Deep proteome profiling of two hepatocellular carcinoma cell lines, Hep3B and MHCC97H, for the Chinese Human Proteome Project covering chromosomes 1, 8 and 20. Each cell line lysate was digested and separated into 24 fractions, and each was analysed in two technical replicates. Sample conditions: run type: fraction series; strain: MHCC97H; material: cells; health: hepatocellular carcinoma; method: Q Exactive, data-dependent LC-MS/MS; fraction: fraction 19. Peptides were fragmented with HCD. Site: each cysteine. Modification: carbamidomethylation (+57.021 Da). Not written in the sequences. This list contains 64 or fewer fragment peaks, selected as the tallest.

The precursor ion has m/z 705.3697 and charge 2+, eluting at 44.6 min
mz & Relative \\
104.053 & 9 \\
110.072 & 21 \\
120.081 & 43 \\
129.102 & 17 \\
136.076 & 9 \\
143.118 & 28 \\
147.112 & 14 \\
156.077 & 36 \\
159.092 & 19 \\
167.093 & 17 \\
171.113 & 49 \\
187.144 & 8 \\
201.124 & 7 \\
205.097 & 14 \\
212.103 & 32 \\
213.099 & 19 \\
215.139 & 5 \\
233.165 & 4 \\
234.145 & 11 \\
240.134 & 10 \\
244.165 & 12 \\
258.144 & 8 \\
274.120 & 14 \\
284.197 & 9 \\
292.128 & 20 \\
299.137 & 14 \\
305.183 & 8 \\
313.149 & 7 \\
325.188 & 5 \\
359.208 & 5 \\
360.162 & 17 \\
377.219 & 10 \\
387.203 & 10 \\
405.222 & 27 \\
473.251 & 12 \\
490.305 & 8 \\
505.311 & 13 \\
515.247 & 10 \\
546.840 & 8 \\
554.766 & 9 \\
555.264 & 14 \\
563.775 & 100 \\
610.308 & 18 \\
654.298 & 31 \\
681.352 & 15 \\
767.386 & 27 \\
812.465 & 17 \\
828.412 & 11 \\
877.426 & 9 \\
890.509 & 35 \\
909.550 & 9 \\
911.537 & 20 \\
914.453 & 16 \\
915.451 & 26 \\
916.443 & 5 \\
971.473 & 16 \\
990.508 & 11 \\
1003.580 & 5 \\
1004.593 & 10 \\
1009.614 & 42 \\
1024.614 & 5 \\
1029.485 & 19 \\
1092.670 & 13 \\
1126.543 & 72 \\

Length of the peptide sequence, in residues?
13 amino acid residues.

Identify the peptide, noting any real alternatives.
GIIPNSFAHIFGH 0.99

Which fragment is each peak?
  563.775 y_10(2+)
  1126.543 y_10
  171.113 b_2
  120.081 imm. F
  156.077 y_1
  212.103 internal PN
  654.298 internal PNSFAH
  143.118 a_2
  915.451 y_8
  110.072 imm. H
  213.099 y_2
  1029.485 y_9
  610.308 y_5
  360.162 y_3
  681.352 y_6
  299.137 internal PNS
  205.097 internal FG
  555.264 y_10-NH3(2+)
  473.251 y_4
  828.412 y_7
  515.247 y_9(2+)
  284.197 b_3
  554.766 y_10-H2O(2+)
  325.188 internal IPN

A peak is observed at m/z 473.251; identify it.
m/z 473.251 corresponds to y_4, i.e. the last 4 residues (IFGH), charge 1+.